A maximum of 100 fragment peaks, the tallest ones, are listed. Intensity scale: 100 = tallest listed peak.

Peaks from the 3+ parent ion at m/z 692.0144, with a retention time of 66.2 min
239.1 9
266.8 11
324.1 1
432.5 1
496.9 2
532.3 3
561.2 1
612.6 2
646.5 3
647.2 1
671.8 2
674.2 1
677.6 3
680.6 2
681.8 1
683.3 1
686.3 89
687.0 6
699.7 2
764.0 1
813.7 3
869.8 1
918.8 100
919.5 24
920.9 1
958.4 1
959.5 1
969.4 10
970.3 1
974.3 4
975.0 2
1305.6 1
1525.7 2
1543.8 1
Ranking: {"HTPLVEFEEEESDK(tmt)R": "99%"}
Molecular formula: C87[13C]4H141N22[15N]O32; Calculated mass: 2073.0218 Da; Precursor error: -0.2 ppm; Share of listed intensity explained: 78%; Backbone bonds with an ion: 6 of 14; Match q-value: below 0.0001; From protein: Methylcrotonoyl-CoA carboxylase subunit alpha, mitochondrial (MCCC1, Q96RQ3); Location: 708-722; Organism: Homo sapiens; Order not shown by the fragments: P3-L4, V5-E6, F7-E9, E10-D13, K14-R15
Identified fragments: 532.3 [y2]; 266.8 [y2^2]; 496.9 [y6^2]; 813.7 [y11^2]; 918.8 [y13^2]; 969.4 [y14^2]; 646.5 [y14^3]; 239.1 [b2]; 677.6 [b6]; 686.3 [prec-H2O^3]

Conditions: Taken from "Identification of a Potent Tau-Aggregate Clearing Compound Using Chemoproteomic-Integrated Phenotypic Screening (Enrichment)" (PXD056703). The biological source of the sample is Homo sapiens. The sample: strain: SH-SY5Y; material: cell lysate; extract: streptavidin enrichment of probe-labelled proteins. Cleavage enzyme: trypsin. The spectra come from Orbitrap Fusion Lumos, and fragmentation was by CID. Fragment masses are of low resolution, good to about 0.5 m/z.